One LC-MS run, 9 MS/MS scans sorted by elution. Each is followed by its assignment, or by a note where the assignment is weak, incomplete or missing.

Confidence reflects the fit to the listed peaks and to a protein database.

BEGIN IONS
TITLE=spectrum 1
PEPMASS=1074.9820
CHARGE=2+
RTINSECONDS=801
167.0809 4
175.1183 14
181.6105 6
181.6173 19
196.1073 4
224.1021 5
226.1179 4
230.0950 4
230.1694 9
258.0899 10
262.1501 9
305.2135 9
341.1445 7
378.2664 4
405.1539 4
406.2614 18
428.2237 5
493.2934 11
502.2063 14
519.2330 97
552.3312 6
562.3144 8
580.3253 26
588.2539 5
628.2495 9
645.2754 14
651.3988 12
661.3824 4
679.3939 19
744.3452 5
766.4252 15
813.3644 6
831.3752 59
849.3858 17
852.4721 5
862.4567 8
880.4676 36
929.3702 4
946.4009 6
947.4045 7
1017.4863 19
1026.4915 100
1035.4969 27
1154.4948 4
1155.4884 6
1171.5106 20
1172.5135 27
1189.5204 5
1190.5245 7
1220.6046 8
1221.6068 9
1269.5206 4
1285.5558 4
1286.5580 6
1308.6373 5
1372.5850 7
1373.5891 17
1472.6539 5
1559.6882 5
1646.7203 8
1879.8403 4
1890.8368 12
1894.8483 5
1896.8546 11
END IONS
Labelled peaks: 175.1183 [y1 +R], 262.1501 [y2 +S], 519.2330 [y4 +PC(+57.02)], 406.2614 [b1 +(+304.21)-T], 493.2934 [b2 +S], 580.3253 [b3 +S], 679.3939 [b4 +V], 766.4252 [b5 +S], 880.4676 [b6 +N], 1220.6046 [b9 +PQD], 405.1539 [y3-NH3], 502.2063 [y4-NH3], 588.2539 [y5-H3PO4], 645.2754 [y6-H3PO4], 744.3452 [y7-H3PO4], 831.3752 [y8-H3PO4], 946.4009 [y9-H3PO4], 1171.5106 [y11-H3PO4], 1285.5558 [y12-H3PO4], 1372.5850 [y13-H3PO4], 562.3144 [b3-H2O], 661.3824 [b4-H2O], 862.4567 [b6-H2O], 378.2664 [a1], 552.3312 [a3], 651.3988 [a4], 852.4721 [a6], 226.1179 [internal PQ], 230.0950 [internal PC(+57.02)-CO], 258.0899 [internal PC(+57.02)], 341.1445 [internal PQD], 305.2135 [intact tag], 947.4045 [y9-H3PO4 isotope], 1172.5135 [y11-H3PO4 isotope], 1221.6068 [b9 isotope], 1286.5580 [y12-H3PO4 isotope]
What it could be: {"(+304.21)-TSSVSNPQDSVGS(+79.97)PC(+57.02)SR": "very high, 99%"}
Molecular formula: C76[13C]7H139N24[15N]2O36PS
Theoretical neutral mass: 2147.9479 Da
Precursor error: +0.7 ppm
Intensity explained: 61%
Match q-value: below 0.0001
Source protein: Paxillin (PXN, P49023)
Position in protein: 94-110
Organism: Homo sapiens

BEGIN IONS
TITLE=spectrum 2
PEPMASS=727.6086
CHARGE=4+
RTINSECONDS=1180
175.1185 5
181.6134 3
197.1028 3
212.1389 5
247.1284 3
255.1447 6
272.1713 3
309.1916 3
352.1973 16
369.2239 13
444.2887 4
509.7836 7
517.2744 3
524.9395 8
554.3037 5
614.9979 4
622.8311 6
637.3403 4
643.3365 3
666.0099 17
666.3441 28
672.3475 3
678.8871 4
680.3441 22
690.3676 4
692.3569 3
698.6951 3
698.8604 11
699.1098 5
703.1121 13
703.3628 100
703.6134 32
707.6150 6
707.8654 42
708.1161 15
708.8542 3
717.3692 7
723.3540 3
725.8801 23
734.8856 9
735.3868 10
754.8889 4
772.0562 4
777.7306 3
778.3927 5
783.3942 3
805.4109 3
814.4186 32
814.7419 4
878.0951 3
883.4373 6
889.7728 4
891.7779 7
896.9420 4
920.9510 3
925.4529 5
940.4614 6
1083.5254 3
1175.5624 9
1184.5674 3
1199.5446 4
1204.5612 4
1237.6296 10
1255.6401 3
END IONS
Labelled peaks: 175.1185 [y1 +R], 272.1713 [y2 +P], 369.2239 [y3 +P], 554.3037 [y5 +GQ], 717.3692 [y6 +Y], 814.4186 [y7 +P], 509.7836 [b8++], 622.8311 [b10++ +PE], 680.3441 [b11++ +D], 708.8542 [b12++ +G], 524.9395 [b13+++ +R], 255.1447 [y2-NH3], 352.1973 [y3-NH3], 883.4373 [y8-H3PO4], 940.4614 [y9-H3PO4], 1237.6296 [y12-H3PO4], 725.8801 [y14-H3PO4++], 783.3942 [y15-H3PO4++], 778.3927 [b13-NH3++], 703.1121 [precursor-H3PO4++++], 723.3540 [precursor-NH3++++]
What it could be: {"(+304.21)-RPSGTGTGPEDGRPSLGS(+79.97)PYGQPPR": "very high, 98%"}
Molecular formula: C114[13C]7H193N36[15N]2O43P
Theoretical neutral mass: 2906.3997 Da
Precursor error: +1.9 ppm
Intensity explained: 34%
Source protein: PDZ and LIM domain protein 4 (PDLIM4, P50479)
Position in protein: 118-142
Organism: Homo sapiens

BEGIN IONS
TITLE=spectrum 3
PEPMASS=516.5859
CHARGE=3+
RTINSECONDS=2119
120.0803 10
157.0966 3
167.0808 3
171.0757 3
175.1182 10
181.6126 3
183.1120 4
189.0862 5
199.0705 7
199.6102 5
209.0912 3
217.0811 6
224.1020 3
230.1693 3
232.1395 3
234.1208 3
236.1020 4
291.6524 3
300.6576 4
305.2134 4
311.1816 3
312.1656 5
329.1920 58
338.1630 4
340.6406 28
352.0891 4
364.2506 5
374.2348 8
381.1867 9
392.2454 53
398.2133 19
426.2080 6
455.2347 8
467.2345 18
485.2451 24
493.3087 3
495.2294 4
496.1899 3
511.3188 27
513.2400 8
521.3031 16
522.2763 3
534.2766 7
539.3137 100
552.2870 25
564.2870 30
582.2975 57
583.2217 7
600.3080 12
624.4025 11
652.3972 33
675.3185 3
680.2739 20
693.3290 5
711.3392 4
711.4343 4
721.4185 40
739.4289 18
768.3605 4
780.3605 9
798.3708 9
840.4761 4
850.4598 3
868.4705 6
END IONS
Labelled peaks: 175.1182 [y1 +R], 232.1395 [y2 +G], 329.1920 [y3 +P], 496.1899 [y4 +S(+79.97)], 583.2217 [y5 +S], 680.2739 [y6 +P], 340.6406 [y6++], 392.2454 [b1 +(+304.21)-S], 539.3137 [b2 +F], 652.3972 [b3 +L], 739.4289 [b4 +S], 868.4705 [b5 +E], 311.1816 [y3-H2O], 312.1656 [y3-NH3], 398.2133 [y4-H3PO4], 199.6102 [y4-H3PO4++], 485.2451 [y5-H3PO4], 582.2975 [y6-H3PO4], 291.6524 [y6-H3PO4++], 711.3392 [y7-H3PO4], 798.3708 [y8-H3PO4], 521.3031 [b2-H2O], 721.4185 [b4-H2O], 850.4598 [b5-H2O], 364.2506 [a1], 511.3188 [a2], 624.4025 [a3], 711.4343 [a4], 840.4761 [a5], 189.0862 [internal SE-CO], 199.0705 [internal SE-H2O], 217.0811 [internal SE], 352.0891 [internal PSS(+79.97)], 120.0803 [F immonium], 305.2134 [intact tag]
What it could be: {"(+304.21)-SFLSEPSS(+79.97)PGR": "very high, 99%"}
Molecular formula: C58[13C]7H104N15[15N]2O24P
Theoretical neutral mass: 1546.7353 Da
Precursor error: +0.3 ppm
Intensity explained: 75%
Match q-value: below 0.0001
Source protein: Protein virilizer homolog (VIRMA, Q69YN4)
Position in protein: 1572-1582
Organism: Homo sapiens

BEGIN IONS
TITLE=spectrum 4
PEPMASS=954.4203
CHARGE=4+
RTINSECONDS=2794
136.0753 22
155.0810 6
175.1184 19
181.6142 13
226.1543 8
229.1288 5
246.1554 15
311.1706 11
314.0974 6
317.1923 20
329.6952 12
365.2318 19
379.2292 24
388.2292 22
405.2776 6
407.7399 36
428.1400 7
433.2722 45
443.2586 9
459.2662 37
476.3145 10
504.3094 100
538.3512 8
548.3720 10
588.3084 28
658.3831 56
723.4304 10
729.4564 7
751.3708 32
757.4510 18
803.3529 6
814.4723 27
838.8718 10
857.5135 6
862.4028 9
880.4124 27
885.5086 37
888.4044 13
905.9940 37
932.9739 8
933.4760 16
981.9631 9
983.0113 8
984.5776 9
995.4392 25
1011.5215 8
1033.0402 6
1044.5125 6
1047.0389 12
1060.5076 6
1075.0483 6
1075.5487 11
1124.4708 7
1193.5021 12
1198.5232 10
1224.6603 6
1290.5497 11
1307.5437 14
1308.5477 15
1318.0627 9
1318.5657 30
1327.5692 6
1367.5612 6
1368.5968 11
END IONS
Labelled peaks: 175.1184 [y1 +R], 246.1554 [y2 +A], 317.1923 [y3 +A], 388.2292 [y4 +A], 459.2662 [y5 +A], 588.3084 [y6 +E], 751.3708 [y7 +Y], 880.4124 [y8 +E], 995.4392 [y9 +D], 433.2722 [b1 +(+304.21)-Q], 504.3094 [b2 +A], 658.3831 [b4 +PG], 757.4510 [b5 +V], 814.4723 [b6 +G], 885.5086 [b7 +A], 984.5776 [b8 +V], 981.9631 [b17++], 229.1288 [y2-NH3], 862.4028 [y8-H2O], 1193.5021 [y11-H3PO4], 1307.5437 [y12-H3PO4], 1224.6603 [b12-H3PO4], 932.9739 [b17-H3PO4++], 1075.0483 [b21-H3PO4++], 405.2776 [a1], 476.3145 [a2], 729.4564 [a5], 857.5135 [a7], 155.0810 [internal PG], 311.1706 [internal PGVG], 136.0753 [Y immonium], 933.4760 [b17-H3PO4++ isotope], 1075.5487 [b21-H3PO4++ isotope], 1308.5477 [y12-H3PO4 isotope]
What it could be: {"(+304.21)-QAPGVGAVGGGS(+79.97)PEREEVGAGYNS(+79.97)EDEYEAAAAR": "very high, 98%"}
Molecular formula: C147[13C]7H239N43[15N]2O64P2
Theoretical neutral mass: 3813.6481 Da
Precursor error: +1.0 ppm
Intensity explained: 66%
Source protein: OTU domain-containing protein 5 (OTUD5, Q96G74)
Position in protein: 154-187
Organism: Homo sapiens

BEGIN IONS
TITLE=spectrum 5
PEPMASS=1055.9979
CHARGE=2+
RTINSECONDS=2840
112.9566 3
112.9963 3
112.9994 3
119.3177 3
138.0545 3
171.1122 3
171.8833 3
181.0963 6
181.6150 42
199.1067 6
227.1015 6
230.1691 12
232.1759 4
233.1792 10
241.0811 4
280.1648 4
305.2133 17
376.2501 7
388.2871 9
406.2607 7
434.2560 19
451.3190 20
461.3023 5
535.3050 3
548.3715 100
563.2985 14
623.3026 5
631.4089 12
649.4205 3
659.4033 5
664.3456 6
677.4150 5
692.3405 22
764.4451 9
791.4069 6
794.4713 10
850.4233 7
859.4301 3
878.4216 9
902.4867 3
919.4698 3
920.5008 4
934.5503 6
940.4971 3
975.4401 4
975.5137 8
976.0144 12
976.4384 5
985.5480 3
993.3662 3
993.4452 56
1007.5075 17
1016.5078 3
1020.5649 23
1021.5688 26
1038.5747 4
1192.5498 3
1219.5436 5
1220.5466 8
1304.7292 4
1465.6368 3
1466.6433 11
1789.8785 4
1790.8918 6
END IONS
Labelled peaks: 451.3190 [y1 +K(+304.21)], 548.3715 [y2 +P], 434.2560 [b1 +(+304.21)-E], 563.2985 [b2 +E], 692.3405 [b3 +E], 878.4216 [b4 +W], 993.4452 [b5 +D], 1219.5436 [b7 +PE], 631.4089 [y3-H3PO4], 794.4713 [y4-H3PO4], 1020.5649 [y6-H3PO4], 975.4401 [b5-H2O], 1465.6368 [b9-H3PO4], 406.2607 [a1], 535.3050 [a2], 664.3456 [a3], 850.4233 [a4], 199.1067 [internal PE-CO], 227.1015 [internal PE], 305.2133 [intact tag], 1021.5688 [y6-H3PO4 isotope]
What it could be: {"(+304.21)-EEEWDPEYT(+79.97)PK(+304.21)": "very high, 99%"}
Molecular formula: C80[13C]14H138N15[15N]4O33P
Theoretical neutral mass: 2109.9793 Da
Precursor error: +0.9 ppm
Intensity explained: 58%

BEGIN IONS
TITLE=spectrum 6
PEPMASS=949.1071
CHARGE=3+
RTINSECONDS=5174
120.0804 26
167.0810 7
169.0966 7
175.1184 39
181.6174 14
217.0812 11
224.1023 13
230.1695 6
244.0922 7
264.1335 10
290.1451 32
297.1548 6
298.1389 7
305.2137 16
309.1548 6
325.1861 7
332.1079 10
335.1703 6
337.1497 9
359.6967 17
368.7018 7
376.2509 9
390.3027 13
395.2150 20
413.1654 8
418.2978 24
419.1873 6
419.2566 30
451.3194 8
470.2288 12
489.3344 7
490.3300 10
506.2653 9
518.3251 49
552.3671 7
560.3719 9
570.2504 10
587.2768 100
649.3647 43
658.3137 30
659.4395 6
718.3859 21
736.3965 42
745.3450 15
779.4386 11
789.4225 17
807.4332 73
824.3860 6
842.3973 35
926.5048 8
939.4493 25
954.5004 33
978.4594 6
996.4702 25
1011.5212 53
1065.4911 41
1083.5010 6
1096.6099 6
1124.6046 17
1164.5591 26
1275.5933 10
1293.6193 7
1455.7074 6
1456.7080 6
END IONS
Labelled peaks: 175.1184 [y1 +R], 290.1451 [y2 +D], 419.1873 [y3 +E], 587.2768 [y5 +PA], 658.3137 [y6 +A], 745.3450 [y7 +S], 842.3973 [y8 +P], 939.4493 [y9 +P], 470.2288 [y9++], 996.4702 [y10 +G], 419.2566 [b1 +(+304.21)-N], 518.3251 [b2 +V], 649.3647 [b3 +M], 736.3965 [b4 +S], 807.4332 [b5 +A], 954.5004 [b6 +F], 1011.5212 [b7 +G], 1124.6046 [b8 +L], 1455.7074 [b11 +TDD], 570.2504 [y5-NH3], 824.3860 [y8-H2O], 978.4594 [y10-H2O], 1065.4911 [y11-H3PO4], 1164.5591 [y12-H3PO4], 718.3859 [b4-H2O], 789.4225 [b5-H2O], 490.3300 [a2], 779.4386 [a5], 926.5048 [a6], 1096.6099 [a8], 169.0966 [internal AP], 217.0812 [internal TD], 244.0922 [internal DQ], 298.1389 [internal PAE], 332.1079 [internal TDD], 413.1654 [internal PAED], 120.0804 [F immonium], 305.2137 [intact tag], 1456.7080 [b11 isotope]
What it could be: {"(+304.21)-NVMSAFGLTDDQVS(+79.97)GPPSAPAEDR": "very high, 99%"}
Molecular formula: C111[13C]7H187N30[15N]2O45PS
Theoretical neutral mass: 2844.2962 Da
Precursor error: +1.2 ppm
Intensity explained: 79%
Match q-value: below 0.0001
Source protein: Protein TFG (TFG, Q92734)
Position in protein: 180-203
Organism: Homo sapiens

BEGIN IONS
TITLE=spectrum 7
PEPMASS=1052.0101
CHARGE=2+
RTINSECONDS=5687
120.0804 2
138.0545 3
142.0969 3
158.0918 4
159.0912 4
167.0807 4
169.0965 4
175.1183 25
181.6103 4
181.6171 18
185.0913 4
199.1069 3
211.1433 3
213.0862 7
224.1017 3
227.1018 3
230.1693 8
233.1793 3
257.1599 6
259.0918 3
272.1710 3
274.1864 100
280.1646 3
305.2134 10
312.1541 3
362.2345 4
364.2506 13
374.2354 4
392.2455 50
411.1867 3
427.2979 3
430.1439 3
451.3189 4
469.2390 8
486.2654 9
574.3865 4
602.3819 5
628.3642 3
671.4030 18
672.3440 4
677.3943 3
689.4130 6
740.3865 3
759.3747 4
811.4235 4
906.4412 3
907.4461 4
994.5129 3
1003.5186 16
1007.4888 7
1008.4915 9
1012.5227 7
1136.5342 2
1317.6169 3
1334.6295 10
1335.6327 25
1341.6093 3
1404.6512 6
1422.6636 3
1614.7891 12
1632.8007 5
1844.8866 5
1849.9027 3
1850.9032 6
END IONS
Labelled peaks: 175.1183 [y1 +R], 274.1864 [y2 +V], 486.2654 [y4 +PD], 672.3440 [y5 +W], 759.3747 [y6 +S], 906.4412 [y7 +F], 1007.4888 [y8 +T], 1136.5342 [y9 +E], 1334.6295 [y11 +PT], 392.2455 [b1 +(+304.21)-S], 602.3819 [b3 +PL], 158.0918 [y1-NH3], 257.1599 [y2-NH3], 469.2390 [y4-NH3], 1317.6169 [y11-NH3], 671.4030 [b4-H3PO4], 364.2506 [a1], 574.3865 [a3], 185.0913 [internal PD-CO], 199.1069 [internal PT], 211.1433 [internal PL], 213.0862 [internal PD], 312.1541 [internal PDV], 120.0804 [F immonium], 159.0912 [W immonium], 305.2134 [intact tag]
What it could be: {"(+304.21)-SPLS(+79.97)PTETFSWPDVR": "high, 95%"}
Molecular formula: C86[13C]7H141N20[15N]2O31P
Theoretical neutral mass: 2102.0046 Da
Precursor error: +0.5 ppm
Intensity explained: 60%
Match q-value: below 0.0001
Source protein: Pleckstrin homology domain-containing family G member 3 (PLEKHG3, A1L390)
Position in protein: 1037-1051
Organism: Homo sapiens

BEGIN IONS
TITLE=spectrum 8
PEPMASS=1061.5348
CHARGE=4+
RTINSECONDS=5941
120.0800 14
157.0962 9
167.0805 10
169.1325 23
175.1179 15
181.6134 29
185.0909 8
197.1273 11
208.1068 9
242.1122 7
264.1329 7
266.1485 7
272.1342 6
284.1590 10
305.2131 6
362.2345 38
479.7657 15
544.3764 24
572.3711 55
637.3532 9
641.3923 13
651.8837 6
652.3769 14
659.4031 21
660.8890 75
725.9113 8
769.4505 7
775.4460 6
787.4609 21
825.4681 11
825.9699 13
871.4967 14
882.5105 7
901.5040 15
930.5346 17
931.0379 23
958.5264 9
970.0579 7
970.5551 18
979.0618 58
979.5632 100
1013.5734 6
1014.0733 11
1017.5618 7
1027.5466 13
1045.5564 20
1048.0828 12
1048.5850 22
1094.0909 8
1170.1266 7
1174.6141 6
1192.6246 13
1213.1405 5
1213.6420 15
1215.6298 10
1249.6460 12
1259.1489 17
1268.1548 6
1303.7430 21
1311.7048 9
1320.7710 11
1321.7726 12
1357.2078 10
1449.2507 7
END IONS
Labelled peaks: 175.1179 [y1 +R], 871.4967 [y8], 1320.7710 [y12], 660.8890 [y12++], 825.4681 [y15++ +TVE], 930.5346 [y17++ +PL], 979.0618 [y18++ +P], 362.2345 [b1 +(+304.21)-G], 572.3711 [b3 +PL], 659.4031 [b4 +S], 787.4609 [b5 +Q], 901.5040 [b6 +N], 958.5264 [b7 +G], 1045.5564 [b8 +S], 1192.6246 [b9 +F], 1249.6460 [b10 +G], 272.1342 [y2-NH3], 1303.7430 [y12-NH3], 651.8837 [y12-H2O++], 652.3769 [y12-NH3++], 970.0579 [y18-H2O++], 970.5551 [y18-NH3++], 1013.5734 [y19-H3PO4++], 641.3923 [b4-H2O], 769.4505 [b5-H2O], 1027.5466 [b8-H2O], 1174.6141 [b9-H2O], 544.3764 [a3], 1017.5618 [a8], 157.0962 [internal PS-CO], 167.0805 [internal PS-H2O], 169.1325 [internal PV-CO], 185.0909 [internal PS], 197.1273 [internal PV], 242.1122 [internal GPS], 266.1485 [internal SPV-H2O], 284.1590 [internal SPV], 637.3532 [internal PPLTVE], 120.0800 [F immonium], 305.2131 [intact tag], 825.9699 [y15++ isotope], 931.0379 [y17++ isotope], 979.5632 [y18++ isotope], 1014.0733 [y19-H3PO4++ isotope], 1321.7726 [y12 isotope]
What it could be: {"(+304.21)-GPLSQNGSFGPSPVSGGEC(+57.02)S(+79.97)PPLTVEPPVRPLSATLNR": "moderate, 75%", "(+304.21)-GPLSQNGSFGPS(+79.97)PVSGGEC(+57.02)SPPLTVEPPVRPLSATLNR": "very low, 10%"}
These differ only in where the modification sits.
Source protein: Transport and Golgi organization protein 1 homolog (MIA3, Q5JRA6)
Position in protein: 1659-1696
Organism: Homo sapiens

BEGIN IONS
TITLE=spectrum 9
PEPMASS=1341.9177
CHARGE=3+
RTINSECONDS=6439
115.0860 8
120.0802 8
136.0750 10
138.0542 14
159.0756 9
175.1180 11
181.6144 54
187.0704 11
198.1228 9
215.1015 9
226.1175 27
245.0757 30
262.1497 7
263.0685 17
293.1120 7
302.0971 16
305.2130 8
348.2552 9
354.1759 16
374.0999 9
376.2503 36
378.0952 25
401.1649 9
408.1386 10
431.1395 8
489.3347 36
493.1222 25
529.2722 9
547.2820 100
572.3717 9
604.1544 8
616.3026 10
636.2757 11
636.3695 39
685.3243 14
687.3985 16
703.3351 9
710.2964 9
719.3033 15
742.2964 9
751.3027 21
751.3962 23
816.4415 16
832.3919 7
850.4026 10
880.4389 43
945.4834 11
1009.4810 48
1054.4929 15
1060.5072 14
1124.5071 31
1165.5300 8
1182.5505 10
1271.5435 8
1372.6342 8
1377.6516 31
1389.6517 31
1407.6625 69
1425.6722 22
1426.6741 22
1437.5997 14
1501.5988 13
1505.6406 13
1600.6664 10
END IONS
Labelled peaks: 175.1180 [y1 +R], 262.1497 [y2 +S], 547.2820 [y5 +PST], 1505.6406 [y13], 376.2503 [b1 +(+304.21)-A], 489.3347 [b2 +L], 636.3695 [b3 +M(+15.99)], 751.3962 [b4 +D], 880.4389 [b5 +E], 1009.4810 [b6 +E], 1124.5071 [b7 +D], 1271.5435 [b8 +M(+15.99)], 1501.5988 [b10 +DD], 1600.6664 [b11 +V], 529.2722 [y5-H2O], 616.3026 [y6-H3PO4], 703.3351 [y7-H3PO4], 850.4026 [y8-H3PO4], 1054.4929 [y10-H3PO4], 1182.5505 [y11-H3PO4], 1407.6625 [y13-H3PO4], 572.3717 [b3-CH4SO], 687.3985 [b4-CH4SO], 816.4415 [b5-CH4SO], 945.4834 [b6-CH4SO], 1060.5072 [b7-CH4SO], 1437.5997 [b10-CH4SO], 348.2552 [a1], 159.0756 [internal DA-CO], 187.0704 [internal DA], 198.1228 [internal PQ-CO], 215.1015 [internal DV], 226.1175 [internal PQ], 245.0757 [internal DE], 263.0685 [internal M(+15.99)D], 293.1120 [internal EY], 302.0971 [internal DAD], 354.1759 [internal PQQ], 378.0952 [internal DM(+15.99)D], 401.1649 [internal VDAD], 408.1386 [internal DEY], 431.1395 [internal DADE], 493.1222 [internal DM(+15.99)DD], 120.0802 [F immonium], 136.0750 [Y immonium], 305.2130 [intact tag]
What it could be: {"(+304.21)-ALM(+15.99)DEEDM(+15.99)DDVVDADEYLIPQQGFFSS(+79.97)PSTSR": "high, 95%"}
Molecular formula: C162[13C]7H257N38[15N]2O67PS2
Theoretical neutral mass: 4022.7287 Da
Precursor error: +0.6 ppm
Intensity explained: 75%
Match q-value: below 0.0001
Source protein: Epidermal growth factor receptor (EGFR, P00533)
Position in protein: 1000-1031
Organism: Homo sapiens

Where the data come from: The sample analysed here came from Homo sapiens. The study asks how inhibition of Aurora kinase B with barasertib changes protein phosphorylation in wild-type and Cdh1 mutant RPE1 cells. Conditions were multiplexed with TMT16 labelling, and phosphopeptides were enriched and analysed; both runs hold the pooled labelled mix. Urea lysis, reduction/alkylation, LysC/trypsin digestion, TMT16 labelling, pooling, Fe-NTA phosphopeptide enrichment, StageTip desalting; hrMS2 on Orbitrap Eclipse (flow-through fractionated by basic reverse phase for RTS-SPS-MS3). Sample details: strain: RPE1; material: cells; tmt mix: wild type and Cdh1 mutant, barasertib and untreated. Proteolysis was carried out with trypsin. Instrument: Orbitrap Eclipse; fragmentation: HCD.